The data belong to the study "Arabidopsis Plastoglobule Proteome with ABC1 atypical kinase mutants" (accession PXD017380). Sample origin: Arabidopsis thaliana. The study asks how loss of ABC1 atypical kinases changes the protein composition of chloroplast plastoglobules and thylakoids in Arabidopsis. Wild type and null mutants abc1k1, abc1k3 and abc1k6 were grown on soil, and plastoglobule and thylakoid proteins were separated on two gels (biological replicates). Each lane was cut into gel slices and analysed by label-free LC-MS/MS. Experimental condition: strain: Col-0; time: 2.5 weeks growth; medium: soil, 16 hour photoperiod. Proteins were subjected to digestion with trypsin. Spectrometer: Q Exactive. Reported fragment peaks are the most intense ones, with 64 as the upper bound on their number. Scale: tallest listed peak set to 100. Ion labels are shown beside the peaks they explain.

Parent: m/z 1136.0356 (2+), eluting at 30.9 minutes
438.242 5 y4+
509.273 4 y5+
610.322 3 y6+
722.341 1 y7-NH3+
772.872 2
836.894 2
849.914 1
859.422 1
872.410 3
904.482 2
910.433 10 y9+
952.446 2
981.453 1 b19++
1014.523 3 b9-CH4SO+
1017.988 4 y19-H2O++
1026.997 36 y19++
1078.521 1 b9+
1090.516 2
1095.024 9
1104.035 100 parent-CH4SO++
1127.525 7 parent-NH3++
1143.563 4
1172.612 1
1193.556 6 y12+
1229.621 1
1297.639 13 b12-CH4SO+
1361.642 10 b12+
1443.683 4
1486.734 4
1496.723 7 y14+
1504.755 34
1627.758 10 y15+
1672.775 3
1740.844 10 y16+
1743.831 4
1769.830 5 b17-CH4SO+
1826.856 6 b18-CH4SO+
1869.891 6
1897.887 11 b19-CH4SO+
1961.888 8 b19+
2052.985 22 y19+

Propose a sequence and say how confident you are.
AM(ox)PNTLMFRPADGNETAGAYK, probability 0.99

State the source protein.
Transketolase-1, chloroplastic (TKL-1, Q8RWV0), residues 562 to 582 (not unique: other genes encoding it, 1).

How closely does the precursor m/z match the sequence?
Expected m/z 1136.0303; deviation +4.7 ppm.